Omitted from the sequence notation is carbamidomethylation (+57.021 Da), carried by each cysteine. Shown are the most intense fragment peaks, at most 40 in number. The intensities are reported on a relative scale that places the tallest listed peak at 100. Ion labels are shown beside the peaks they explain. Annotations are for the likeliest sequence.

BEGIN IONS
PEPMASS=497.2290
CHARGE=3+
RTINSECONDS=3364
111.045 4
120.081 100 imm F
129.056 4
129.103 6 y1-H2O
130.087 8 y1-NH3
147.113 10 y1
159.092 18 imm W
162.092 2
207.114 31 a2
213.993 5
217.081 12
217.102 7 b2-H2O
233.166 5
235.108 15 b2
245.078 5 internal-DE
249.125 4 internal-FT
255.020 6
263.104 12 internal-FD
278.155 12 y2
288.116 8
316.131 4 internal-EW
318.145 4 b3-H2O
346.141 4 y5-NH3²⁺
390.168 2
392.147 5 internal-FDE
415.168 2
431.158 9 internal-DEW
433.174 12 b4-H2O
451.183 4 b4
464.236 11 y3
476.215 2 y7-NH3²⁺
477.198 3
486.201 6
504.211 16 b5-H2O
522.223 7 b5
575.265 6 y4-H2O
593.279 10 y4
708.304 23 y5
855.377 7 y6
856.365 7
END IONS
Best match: SFTDAIFDEWMK
Match confidence: 0.99
Theoretical neutral mass: 1488.6595 Da; Precursor error: +3.8 ppm; Share of listed intensity explained: 84%; Bond coverage: 9 of 11; Source protein: L-dopachrome tautomerase (DCT, P40126); Measured neutral mass: 1488.665 Da; Order not shown by the fragments: S1-F2, T3-D4

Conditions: The sample material stems from Homo sapiens. The method of fragmentation was HCD.